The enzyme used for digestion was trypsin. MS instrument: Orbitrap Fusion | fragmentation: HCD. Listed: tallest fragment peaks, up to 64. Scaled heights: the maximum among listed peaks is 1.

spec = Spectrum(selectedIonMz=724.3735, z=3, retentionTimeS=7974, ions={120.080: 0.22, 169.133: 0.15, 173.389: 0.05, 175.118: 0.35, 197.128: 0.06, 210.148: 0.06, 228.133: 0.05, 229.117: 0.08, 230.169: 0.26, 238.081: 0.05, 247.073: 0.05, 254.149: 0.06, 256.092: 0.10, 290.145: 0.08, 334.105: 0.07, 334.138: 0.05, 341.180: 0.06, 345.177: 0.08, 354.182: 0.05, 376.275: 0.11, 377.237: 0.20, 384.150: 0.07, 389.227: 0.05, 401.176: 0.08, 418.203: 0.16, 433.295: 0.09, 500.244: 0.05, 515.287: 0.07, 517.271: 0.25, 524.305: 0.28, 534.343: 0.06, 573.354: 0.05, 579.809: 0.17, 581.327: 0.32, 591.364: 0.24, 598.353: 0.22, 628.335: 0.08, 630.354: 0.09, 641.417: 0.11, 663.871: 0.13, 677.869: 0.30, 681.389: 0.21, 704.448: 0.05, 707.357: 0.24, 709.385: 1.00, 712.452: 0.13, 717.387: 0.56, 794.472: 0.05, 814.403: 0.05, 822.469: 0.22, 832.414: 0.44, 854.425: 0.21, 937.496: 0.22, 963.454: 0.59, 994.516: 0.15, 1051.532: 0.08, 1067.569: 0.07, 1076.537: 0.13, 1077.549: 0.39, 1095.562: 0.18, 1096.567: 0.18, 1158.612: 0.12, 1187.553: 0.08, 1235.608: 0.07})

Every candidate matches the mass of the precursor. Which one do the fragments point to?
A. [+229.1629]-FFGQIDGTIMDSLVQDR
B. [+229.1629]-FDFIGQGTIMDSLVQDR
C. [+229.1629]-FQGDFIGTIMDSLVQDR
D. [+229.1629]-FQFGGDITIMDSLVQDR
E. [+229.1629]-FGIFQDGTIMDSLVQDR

Candidate A, [+229.1629]-FFGQIDGTIMDSLVQDR. How many b and y ions match? 17 for A, 13 for B, 13 for C, 13 for D and 14 for E.

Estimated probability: 0.99
Ion assignments:
120.08 immonium F
175.12 y1
228.13 int(VQ)
229.12 int(ID)
230.17 cleaved tag
247.07 int(MD)
290.15 y2
334.11 int(MDS)
377.24 b1
401.18 y3-NH3
418.20 y3
500.24 y4-NH3
517.27 y4
524.31 b2
581.33 b3
630.35 y5
681.39 a4
709.39 b4
717.39 y6
794.47 a5
814.40 y7-H2O
822.47 b5
832.41 y7
937.50 b6
963.45 y8
994.52 b7
1067.57 a8
1076.54 y9
1077.55 b8-H2O
1095.56 b8
1096.57 b8 isotope